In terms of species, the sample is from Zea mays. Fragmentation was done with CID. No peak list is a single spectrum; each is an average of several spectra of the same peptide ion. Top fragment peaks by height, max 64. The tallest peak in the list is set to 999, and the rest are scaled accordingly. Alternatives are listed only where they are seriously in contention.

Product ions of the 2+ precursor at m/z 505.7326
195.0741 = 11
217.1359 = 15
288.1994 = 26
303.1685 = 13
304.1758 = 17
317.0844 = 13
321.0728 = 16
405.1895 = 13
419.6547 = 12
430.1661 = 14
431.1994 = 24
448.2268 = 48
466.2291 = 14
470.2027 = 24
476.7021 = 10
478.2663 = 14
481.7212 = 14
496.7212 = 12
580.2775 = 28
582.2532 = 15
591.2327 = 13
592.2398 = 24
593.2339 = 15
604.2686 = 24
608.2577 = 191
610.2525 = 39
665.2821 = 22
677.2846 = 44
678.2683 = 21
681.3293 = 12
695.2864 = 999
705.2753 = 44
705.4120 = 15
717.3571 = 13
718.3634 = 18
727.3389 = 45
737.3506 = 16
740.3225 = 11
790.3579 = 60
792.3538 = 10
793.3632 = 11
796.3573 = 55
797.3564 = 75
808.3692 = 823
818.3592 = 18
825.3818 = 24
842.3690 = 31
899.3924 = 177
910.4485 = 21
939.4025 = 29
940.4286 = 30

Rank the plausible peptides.
AMLSC(cam)C(cam)IR (0.99)

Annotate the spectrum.
y2	288.1994
y3-NH3	431.1994
y3	448.2268
y7++	470.2027
p-H2O++	496.7212
y4-NH3	591.2327
y4	608.2577
y5-H2O	677.2846
y5-NH3	678.2683
y5	695.2864
y6-H2O	790.3579
y6	808.3692
y7	939.4025

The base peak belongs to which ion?
m/z 695.2864 is assigned as y5, that is, the last 5 residues (SCCIR), charge 1+.